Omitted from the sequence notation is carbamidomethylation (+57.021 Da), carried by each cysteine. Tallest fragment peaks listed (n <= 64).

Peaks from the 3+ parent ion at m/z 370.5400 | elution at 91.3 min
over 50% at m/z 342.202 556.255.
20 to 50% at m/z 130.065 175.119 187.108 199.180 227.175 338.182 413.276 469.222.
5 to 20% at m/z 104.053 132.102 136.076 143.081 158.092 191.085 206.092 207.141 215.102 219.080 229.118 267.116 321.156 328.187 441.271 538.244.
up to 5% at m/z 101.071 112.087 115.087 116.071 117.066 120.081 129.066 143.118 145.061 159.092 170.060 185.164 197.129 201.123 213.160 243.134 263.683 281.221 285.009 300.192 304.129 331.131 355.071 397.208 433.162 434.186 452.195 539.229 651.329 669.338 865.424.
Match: LIDVISMYR (high)
Formula: C50H84N12O14S
Error: +2.8 ppm
Taxon: Homo sapiens
Measured neutral mass: 1108.598 Da
Assignments:
m/z 175.12: y1
m/z 338.18: y2
m/z 469.22: y3
m/z 556.26: y4
m/z 669.34: y5
m/z 227.18: b2
m/z 342.20: b3
m/z 441.27: b4
m/z 158.09: y1-NH3
m/z 321.16: y2-NH3
m/z 452.20: y3-NH3
m/z 538.24: y4-H2O
m/z 539.23: y4-NH3
m/z 651.33: y5-H2O
m/z 865.42: y7-H2O
m/z 199.18: a2
m/z 413.28: a4
m/z 185.16: int. VI-CO
m/z 187.11: int. DV-CO
m/z 191.09: int. SM-CO
m/z 201.12: int. IS
m/z 213.16: int. VI
m/z 215.10: int. DV
m/z 219.08: int. SM
m/z 229.12: int. ID
m/z 300.19: int. VIS
m/z 328.19: int. IDV
m/z 104.05: imm M
m/z 112.09: imm R-NH3
m/z 136.08: imm Y

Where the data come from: Sampled organism(s): Homo sapiens. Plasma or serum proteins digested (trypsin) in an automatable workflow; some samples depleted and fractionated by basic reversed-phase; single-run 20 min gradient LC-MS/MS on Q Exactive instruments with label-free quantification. Conditions of this sample: extract: depleted plasma, basic reversed-phase peptide fraction; fraction: 1. Cleavage enzyme: trypsin. MS/MS fragmentation: HCD.